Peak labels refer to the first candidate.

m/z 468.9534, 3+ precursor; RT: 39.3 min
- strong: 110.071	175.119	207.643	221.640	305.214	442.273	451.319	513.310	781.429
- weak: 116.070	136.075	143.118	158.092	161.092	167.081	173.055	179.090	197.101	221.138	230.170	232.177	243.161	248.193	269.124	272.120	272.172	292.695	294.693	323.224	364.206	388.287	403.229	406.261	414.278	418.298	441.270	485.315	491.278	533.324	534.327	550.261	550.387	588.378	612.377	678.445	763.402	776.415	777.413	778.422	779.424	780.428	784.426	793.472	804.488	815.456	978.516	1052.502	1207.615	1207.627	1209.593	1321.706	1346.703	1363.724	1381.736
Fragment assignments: y1 at 451.32, y2 at 550.39, y4 at 678.45, y5 at 793.47, b1 at 442.27, b1^2 at 221.64, b2 at 513.31, b3 at 612.38, b4^2 at 364.21, b5 at 784.43, a1 at 414.28, a2 at 485.32, internal DG at 173.06, immonium H at 110.07, tag ion at 305.21
Peptide call: [TMTpro]-HAVDGAVK[TMTpro]
Estimated confidence: secure, 99%
Other candidates: n/a
Elemental formula: C50[13C]14H107N13[15N]4O17 | Error: +0.1 ppm | Matched intensity: 52% | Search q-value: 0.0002 | Stretches of unproven order: none

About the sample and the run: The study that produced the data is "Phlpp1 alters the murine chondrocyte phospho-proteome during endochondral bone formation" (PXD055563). The specimen is from Mus musculus. The sample: material: chondrocytes; extract: total protein (unenriched); fraction: 03. Digested with trypsin. The instrument in this experiment was Orbitrap Fusion Lumos.